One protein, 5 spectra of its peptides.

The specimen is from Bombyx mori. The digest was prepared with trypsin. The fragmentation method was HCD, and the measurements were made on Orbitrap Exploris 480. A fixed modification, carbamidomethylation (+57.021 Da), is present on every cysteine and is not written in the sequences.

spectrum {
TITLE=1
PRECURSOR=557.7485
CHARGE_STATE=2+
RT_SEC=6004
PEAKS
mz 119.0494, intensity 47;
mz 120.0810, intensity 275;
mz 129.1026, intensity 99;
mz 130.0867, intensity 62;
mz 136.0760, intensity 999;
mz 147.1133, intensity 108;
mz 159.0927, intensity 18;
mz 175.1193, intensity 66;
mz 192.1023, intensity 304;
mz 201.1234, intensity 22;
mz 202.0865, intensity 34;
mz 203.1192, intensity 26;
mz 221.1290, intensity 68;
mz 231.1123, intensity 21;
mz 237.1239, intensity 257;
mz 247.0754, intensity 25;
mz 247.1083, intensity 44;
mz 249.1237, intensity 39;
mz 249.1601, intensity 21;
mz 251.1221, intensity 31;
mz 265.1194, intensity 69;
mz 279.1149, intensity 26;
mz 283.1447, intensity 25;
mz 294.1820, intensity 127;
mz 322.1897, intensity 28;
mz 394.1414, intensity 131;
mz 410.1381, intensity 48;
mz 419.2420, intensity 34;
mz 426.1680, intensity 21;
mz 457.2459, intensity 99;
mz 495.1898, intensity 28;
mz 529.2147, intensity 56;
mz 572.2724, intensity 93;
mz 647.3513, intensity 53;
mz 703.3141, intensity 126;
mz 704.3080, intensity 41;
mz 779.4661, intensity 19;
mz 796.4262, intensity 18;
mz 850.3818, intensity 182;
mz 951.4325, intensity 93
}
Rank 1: YTFMDYFK
Certainty: 99%
Interpreted peaks:
Imm-F	120.08
y1-18	129.10
y1-17	130.09
Imm-Y	136.08
y1	147.11
int. TF-28	221.13
int. TF-18	231.11
a2	237.12
int. MD	247.08
b2-18	247.11
int. TF	249.12
int. FM-28	251.12
b2	265.12
int. FM	279.11
y2	294.18
int. FMD	394.14
int. MDY	410.14
int. DYF	426.17
y3	457.25
int. TFMD	495.19
y4	572.27
y5	703.31
y6	850.38
y7	951.43

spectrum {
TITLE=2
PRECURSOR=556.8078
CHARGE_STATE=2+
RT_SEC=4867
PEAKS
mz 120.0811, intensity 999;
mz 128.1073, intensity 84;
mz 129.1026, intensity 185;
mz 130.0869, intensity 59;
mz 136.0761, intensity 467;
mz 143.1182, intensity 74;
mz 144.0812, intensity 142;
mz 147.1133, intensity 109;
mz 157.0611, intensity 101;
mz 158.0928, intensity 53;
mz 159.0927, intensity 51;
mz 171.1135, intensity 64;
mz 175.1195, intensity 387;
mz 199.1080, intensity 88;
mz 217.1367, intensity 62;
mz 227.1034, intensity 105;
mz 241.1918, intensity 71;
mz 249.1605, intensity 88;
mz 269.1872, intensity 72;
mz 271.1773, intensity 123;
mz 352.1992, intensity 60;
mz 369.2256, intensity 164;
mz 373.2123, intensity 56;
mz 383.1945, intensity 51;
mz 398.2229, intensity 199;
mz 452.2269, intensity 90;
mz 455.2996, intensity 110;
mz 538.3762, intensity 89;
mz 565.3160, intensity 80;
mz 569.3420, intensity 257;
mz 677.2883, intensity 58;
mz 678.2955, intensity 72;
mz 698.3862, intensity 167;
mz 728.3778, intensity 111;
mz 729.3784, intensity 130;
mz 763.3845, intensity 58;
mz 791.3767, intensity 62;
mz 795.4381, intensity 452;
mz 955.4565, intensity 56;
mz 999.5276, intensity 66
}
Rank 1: LGFPESLPPR
Certainty: 99%
Interpreted peaks:
Imm-F	120.08
a2	143.12
y1-17	158.09
b2	171.11
y1	175.12
int. PE-28	199.11
int. PE	227.10
y3-17	352.20
y3	369.23
y7^2	398.22
y5	569.34
y6	698.39
y7	795.44
y9	999.53

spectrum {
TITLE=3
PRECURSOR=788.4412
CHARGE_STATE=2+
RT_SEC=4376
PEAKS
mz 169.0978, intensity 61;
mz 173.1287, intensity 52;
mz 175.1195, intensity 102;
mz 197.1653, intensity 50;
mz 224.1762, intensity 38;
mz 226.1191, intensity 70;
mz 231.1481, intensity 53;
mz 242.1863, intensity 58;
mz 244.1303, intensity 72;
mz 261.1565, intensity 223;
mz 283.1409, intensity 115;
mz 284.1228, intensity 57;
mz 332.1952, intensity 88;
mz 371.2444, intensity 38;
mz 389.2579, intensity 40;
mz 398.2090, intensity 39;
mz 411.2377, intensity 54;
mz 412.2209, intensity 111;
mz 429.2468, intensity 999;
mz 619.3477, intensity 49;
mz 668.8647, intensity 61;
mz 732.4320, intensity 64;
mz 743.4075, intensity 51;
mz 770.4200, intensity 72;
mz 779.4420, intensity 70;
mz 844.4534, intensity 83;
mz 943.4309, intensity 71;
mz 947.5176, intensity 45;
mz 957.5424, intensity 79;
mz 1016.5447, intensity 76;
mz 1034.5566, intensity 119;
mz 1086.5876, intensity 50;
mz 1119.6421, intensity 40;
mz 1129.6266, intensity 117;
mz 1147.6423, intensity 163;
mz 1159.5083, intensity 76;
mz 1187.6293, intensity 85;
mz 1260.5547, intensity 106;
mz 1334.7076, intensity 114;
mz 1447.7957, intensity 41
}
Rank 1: KLFTELTNSIPANK
Certainty: 99%
Interpreted peaks:
int. PA	169.10
b2-18	224.18
b2	242.19
y2-17	244.13
y2	261.16
int. PAN	283.14
y3	332.20
b3-18	371.24
b3	389.26
y4-18	411.24
y4-17	412.22
y4	429.25
b5	619.35
b6	732.43
y7	743.41
p-18^2	779.44
y8	844.45
b8	947.52
y9	957.54
b9-18	1016.54
b9	1034.56
y10	1086.59
a10	1119.64
b10-18	1129.63
b10	1147.64
y11	1187.63
y12	1334.71
y13	1447.80

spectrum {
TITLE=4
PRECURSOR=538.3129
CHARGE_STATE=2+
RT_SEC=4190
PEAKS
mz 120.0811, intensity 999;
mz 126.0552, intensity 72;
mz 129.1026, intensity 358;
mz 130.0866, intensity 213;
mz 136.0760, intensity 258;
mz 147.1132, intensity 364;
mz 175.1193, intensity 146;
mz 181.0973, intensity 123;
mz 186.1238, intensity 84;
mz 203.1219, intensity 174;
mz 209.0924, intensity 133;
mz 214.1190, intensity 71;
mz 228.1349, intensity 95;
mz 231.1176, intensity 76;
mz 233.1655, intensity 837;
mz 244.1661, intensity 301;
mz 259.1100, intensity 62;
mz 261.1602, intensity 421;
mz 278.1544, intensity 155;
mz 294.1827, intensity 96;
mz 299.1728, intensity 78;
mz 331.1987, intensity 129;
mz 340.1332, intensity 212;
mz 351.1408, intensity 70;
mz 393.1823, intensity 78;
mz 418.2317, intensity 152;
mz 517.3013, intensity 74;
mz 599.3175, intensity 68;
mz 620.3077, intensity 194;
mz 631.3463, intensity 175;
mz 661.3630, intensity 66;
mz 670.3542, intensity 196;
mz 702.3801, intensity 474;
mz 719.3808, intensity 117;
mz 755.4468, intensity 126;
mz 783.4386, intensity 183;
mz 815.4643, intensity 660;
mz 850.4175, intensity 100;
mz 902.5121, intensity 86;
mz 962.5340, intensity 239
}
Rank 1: IFLANVSSPK
Certainty: 99%
Interpreted peaks:
Imm-F	120.08
y1-18	129.10
y1-17	130.09
y1	147.11
int. NV-28	186.12
int. NV	214.12
a2	233.17
y2	244.17
b2	261.16
int. LAN	299.17
y3	331.20
y4	418.23
y5	517.30
y6	631.35
y7	702.38
y8	815.46
y9	962.53
Likely interfering peptide: EPMVNLDMK (2+), giving y2 278.15, y3 393.18, y5 620.31, y6 719.38, y7 850.42

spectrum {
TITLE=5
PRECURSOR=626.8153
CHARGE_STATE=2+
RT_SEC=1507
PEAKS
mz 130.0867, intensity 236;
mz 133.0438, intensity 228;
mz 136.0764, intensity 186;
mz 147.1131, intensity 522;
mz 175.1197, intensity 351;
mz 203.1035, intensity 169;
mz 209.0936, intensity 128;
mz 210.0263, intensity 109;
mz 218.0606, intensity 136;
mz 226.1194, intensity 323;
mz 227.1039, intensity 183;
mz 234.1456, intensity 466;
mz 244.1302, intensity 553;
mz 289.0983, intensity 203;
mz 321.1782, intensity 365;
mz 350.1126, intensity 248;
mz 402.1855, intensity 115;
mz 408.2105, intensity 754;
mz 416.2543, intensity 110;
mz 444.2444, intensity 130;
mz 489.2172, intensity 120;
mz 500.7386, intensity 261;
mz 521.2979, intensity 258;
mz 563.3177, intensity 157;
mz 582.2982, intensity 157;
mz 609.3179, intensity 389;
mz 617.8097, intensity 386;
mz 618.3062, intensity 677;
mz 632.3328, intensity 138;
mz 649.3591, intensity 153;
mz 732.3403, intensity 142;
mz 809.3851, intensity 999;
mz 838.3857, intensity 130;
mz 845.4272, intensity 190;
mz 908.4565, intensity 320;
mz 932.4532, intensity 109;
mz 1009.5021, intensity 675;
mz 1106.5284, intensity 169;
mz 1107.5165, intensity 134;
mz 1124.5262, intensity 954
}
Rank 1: KDTVCQISSSK
Certainty: 99%
Interpreted peaks:
y1-17	130.09
Imm-C(cam)	133.04
y1	147.11
b2-18	226.12
b2-17	227.10
y2	234.15
b2	244.13
int. CQ	289.10
y3	321.18
int. CQI	402.19
y4	408.21
a4	416.25
b4	444.24
int. TVCQ	489.22
y5	521.30
p-18^2	617.81
p-17^2	618.31
y6-17	632.33
y6	649.36
b6	732.34
y7	809.39
b7	845.43
y8	908.46
b8	932.45
y9	1009.50
b10	1106.53
y10-17	1107.52
y10	1124.53

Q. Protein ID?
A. Uncharacterized protein (A0A8R1WMT9).

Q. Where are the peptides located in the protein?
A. LGFPESLPPR (40-49), KDTVCQISSSK (389-399), YTFMDYFK (474-481), KLFTELTNSIPANK (547-560), IFLANVSSPK (574-583).

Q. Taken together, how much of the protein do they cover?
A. 53/702 residues (8%).